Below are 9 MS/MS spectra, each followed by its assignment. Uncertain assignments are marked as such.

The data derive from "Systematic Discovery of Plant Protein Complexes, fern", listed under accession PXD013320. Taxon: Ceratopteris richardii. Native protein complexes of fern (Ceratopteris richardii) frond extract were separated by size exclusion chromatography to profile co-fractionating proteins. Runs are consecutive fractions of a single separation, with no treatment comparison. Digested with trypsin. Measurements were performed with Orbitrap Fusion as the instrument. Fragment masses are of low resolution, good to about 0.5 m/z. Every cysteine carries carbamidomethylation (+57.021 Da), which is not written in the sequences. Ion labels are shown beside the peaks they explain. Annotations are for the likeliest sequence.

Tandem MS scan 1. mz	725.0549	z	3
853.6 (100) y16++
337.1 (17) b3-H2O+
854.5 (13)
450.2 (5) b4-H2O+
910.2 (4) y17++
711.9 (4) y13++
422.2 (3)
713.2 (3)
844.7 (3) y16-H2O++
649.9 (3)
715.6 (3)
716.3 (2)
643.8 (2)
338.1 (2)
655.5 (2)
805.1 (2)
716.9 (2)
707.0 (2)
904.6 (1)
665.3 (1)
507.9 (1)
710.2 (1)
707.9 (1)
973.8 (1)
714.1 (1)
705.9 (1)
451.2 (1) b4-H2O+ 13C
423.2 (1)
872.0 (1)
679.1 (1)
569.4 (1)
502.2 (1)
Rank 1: EPQLPSVLLNSHTDVVPAEK
Probability: 90%
Mods: none | Monoisotopic mass: 2172.1426 Da | Backbone bonds with an ion: 3 of 19 | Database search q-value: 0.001 | Source protein: N-acyl-aliphatic-L-amino acid amidohydrolase (KP509_15G005100, A0A8T2T0R0) | Neutral mass: 2172.143 Da

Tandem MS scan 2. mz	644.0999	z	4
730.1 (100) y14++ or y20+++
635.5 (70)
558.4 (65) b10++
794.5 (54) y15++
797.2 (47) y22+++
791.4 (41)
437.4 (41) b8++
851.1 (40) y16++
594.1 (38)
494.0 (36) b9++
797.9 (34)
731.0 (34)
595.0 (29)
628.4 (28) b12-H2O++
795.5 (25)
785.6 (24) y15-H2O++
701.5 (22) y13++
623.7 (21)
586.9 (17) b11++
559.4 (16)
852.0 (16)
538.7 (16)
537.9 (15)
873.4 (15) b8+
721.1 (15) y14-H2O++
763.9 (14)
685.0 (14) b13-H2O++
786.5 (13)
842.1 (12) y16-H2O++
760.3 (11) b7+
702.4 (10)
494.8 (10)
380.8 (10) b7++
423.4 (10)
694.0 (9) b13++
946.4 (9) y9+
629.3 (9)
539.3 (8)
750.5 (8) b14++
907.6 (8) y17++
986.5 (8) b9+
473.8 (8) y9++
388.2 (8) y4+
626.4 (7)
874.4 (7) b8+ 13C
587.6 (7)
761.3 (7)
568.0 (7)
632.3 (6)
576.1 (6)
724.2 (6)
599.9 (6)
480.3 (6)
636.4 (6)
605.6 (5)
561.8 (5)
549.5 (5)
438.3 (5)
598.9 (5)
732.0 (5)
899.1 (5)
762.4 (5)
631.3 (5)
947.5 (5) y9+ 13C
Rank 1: ALSDHHVLLEGTLLKPNM[+15.9949]VTPGSK
Probability: 99%
Mods: oxidation on M18 | Monoisotopic mass: 2572.3683 Da | Backbone bonds with an ion: 10 of 23 | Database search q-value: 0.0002 | Source protein: Fructose-bisphosphate aldolase (KP509_13G046200, A0A8T2TD91) | Neutral mass: 2572.370 Da

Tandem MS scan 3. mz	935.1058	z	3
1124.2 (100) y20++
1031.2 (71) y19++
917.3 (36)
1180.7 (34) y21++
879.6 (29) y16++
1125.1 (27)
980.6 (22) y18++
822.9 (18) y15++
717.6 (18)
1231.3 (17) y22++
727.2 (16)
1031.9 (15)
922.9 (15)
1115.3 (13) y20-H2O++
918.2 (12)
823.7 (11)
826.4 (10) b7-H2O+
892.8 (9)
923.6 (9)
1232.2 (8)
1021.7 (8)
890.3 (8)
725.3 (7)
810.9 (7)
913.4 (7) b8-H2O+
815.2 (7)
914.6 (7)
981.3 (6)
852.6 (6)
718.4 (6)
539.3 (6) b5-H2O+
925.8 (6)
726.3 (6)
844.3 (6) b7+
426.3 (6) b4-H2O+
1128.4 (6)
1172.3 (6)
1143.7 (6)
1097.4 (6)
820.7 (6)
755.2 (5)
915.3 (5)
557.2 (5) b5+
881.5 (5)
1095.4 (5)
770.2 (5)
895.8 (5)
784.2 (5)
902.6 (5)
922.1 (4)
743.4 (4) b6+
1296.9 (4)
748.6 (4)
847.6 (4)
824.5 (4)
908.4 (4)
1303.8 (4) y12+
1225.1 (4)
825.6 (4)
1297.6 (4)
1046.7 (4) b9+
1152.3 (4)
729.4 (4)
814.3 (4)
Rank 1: DNLTLWTSDLPDEGGDEPPKM[+15.9949]ESIK
Probability: 90%
Mods: oxidation on M21 | Monoisotopic mass: 2802.2906 Da | Backbone bonds with an ion: 8 of 24 | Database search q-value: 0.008 | Source protein: 14-3-3 domain-containing protein (KP509_15G075500, A0A8T2T4V9) | Neutral mass: 2802.296 Da

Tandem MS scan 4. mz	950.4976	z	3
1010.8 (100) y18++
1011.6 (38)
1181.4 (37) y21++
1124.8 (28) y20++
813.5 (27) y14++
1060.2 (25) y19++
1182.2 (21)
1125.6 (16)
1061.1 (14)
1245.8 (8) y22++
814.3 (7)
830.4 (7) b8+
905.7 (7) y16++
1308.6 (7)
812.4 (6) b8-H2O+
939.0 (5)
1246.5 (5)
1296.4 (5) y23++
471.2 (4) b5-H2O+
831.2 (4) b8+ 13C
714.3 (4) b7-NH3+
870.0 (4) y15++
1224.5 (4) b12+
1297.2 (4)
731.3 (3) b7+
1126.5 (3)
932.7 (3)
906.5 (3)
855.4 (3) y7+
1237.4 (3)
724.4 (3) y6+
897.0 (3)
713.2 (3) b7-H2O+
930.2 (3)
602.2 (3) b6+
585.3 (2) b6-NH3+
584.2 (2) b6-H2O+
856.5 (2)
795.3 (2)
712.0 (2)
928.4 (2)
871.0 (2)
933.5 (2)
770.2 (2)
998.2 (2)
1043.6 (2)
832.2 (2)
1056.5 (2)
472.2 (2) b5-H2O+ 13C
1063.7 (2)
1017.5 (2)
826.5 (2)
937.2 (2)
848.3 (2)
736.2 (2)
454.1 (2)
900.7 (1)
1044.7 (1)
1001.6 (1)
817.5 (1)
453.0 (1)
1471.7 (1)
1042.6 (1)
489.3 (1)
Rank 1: SGNTELEVPIAIRPTSETVMYPVFAK
Probability: 90%
Mods: none | Monoisotopic mass: 2848.4681 Da | Backbone bonds with an ion: 11 of 25 | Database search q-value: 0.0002 | Source protein: proline--tRNA ligase (KP509_34G026500, A0A8T2QJQ5) | Neutral mass: 2848.471 Da

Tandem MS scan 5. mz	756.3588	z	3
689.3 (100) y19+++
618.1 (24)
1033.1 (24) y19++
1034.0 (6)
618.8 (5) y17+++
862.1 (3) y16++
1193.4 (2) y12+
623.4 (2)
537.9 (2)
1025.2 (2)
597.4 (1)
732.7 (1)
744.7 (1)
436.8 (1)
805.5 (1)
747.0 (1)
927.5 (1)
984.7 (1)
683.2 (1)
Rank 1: AMPNMLM[+15.9949]LRPADGNETAGAYK
Probability: 70%
Could also be: AMPNM[+15.9949]LMLRPADGNETAGAYK (prob. 20%)
Positional isomers that this scan does not fully resolve.
Source protein: transketolase (KP509_07G039000, A0A8T2UDM8) | Neutral mass: 2266.055 Da

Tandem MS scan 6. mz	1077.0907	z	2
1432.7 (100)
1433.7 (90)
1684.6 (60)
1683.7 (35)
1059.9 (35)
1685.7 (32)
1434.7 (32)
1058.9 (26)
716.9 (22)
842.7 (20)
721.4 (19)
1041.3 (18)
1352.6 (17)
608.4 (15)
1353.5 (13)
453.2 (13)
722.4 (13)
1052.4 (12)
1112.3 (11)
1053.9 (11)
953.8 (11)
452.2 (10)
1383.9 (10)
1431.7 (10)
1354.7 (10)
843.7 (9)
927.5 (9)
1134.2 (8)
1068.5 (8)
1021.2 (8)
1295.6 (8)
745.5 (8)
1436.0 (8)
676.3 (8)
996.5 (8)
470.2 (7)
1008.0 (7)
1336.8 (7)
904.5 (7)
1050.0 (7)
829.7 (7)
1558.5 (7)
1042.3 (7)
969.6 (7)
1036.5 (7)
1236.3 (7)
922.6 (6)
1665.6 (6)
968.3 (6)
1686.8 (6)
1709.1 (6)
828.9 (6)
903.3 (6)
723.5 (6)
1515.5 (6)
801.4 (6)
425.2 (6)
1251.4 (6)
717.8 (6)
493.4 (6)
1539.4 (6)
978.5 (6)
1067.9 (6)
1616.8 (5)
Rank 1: no confident match
Neutral mass: 2152.167 Da

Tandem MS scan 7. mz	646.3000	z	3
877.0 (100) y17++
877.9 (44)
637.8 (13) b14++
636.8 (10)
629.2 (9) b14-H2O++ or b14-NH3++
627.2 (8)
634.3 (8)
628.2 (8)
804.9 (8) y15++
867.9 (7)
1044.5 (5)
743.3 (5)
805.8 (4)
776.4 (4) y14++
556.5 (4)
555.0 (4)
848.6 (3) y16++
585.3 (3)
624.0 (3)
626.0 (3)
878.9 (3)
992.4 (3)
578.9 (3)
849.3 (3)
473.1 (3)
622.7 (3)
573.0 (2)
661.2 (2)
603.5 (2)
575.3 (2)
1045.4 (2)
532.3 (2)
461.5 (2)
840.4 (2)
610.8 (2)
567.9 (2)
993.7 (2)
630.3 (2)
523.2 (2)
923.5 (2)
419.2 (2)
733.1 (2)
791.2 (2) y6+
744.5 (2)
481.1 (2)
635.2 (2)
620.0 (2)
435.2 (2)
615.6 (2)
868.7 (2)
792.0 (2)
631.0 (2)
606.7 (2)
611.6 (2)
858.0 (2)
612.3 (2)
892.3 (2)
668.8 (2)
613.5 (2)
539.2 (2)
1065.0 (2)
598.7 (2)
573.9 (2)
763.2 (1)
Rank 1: AIGSGSEGADTSLQEHYSK
Probability: 80%
Could also be: something else (prob. 20%)
Neutral mass: 1935.878 Da

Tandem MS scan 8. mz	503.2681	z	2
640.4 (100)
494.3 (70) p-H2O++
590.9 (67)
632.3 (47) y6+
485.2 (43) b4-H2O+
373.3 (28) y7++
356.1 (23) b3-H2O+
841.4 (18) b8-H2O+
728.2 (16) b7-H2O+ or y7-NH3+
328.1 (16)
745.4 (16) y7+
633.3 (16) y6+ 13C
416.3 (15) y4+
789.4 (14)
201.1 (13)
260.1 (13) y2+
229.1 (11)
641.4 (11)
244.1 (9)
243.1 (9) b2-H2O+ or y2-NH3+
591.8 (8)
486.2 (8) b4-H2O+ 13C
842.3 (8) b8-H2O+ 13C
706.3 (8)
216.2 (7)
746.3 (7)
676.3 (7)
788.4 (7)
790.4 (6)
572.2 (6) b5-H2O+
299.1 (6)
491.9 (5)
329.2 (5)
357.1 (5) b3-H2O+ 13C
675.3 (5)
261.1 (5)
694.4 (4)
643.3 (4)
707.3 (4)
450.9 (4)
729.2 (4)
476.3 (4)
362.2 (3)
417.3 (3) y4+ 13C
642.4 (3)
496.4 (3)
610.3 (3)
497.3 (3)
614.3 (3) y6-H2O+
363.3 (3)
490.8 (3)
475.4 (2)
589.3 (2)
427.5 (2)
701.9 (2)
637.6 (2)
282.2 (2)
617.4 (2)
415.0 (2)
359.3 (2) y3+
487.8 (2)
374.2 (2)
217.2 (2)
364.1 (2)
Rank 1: EMIESGVIK
Probability: 85%
Could also be: something else (prob. 15%)
Mods: none | Monoisotopic mass: 1004.5212 Da | Backbone bonds with an ion: 5 of 8 | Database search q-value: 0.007 | Neutral mass: 1004.522 Da

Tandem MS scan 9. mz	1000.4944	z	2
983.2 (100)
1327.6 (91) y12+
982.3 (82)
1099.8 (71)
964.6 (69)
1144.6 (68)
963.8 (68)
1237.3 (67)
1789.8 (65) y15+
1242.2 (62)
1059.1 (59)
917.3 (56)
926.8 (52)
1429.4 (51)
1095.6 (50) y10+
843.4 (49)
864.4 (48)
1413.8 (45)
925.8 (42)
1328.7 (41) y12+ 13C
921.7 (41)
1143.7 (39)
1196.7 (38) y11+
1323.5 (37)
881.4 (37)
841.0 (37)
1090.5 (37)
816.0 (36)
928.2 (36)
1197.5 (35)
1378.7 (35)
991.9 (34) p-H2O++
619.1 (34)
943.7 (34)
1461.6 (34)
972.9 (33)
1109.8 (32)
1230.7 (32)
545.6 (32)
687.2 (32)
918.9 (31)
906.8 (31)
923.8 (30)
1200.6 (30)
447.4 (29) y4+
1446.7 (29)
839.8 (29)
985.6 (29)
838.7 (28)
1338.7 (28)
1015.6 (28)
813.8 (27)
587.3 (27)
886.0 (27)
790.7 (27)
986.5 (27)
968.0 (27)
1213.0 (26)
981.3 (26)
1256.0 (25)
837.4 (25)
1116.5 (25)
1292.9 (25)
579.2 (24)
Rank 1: IPWYIMTSPFTSEATQK
Probability: 70%
Could also be: something else (prob. 30%)
Neutral mass: 1998.974 Da